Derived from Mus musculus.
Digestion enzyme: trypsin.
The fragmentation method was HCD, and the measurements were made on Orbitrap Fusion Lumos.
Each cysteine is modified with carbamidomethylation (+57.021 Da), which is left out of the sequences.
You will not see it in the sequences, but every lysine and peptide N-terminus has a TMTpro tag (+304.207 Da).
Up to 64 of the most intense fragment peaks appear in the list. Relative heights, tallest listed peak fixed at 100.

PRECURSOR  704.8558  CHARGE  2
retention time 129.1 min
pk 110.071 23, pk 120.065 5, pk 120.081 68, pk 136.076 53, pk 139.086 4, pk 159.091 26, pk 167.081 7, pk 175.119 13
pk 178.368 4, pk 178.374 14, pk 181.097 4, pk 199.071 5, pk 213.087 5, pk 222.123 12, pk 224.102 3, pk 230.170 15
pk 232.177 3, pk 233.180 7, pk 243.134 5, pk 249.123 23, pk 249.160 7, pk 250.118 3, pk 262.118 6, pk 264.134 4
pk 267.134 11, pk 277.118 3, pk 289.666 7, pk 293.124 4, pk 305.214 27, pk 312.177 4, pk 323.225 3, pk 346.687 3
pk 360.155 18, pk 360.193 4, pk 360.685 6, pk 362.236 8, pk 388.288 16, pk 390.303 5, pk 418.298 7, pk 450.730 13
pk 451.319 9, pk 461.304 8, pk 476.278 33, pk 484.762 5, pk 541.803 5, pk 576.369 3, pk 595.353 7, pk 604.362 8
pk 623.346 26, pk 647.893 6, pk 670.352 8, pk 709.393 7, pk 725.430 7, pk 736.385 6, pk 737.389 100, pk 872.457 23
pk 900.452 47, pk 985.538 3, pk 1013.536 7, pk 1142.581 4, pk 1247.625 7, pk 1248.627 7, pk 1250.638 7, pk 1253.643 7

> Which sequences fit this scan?
1. GNFNYIEFT (0.99)

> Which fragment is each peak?
120.065 [y1] | 267.134 [y2] | 362.236 [b1] | 476.278 [b2] | 623.346 [b3] | 737.389 [b4] | 900.452 [b5] | 1013.536 [b6] | 1142.581 [b7] | 249.123 [y2-H2O] | 595.353 [a3] | 709.393 [a4] | 872.457 [a5] | 985.538 [a6] | 243.134 [int IE] | 262.118 [int NF] | 277.118 [int EF] | 120.081 [imm. F] | 136.076 [imm. Y] | 305.214 [tag ion]

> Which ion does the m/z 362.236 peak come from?
m/z 362.236, ion b1, the first residue (G), charge 1+.

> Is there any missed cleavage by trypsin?
The peptide contains none.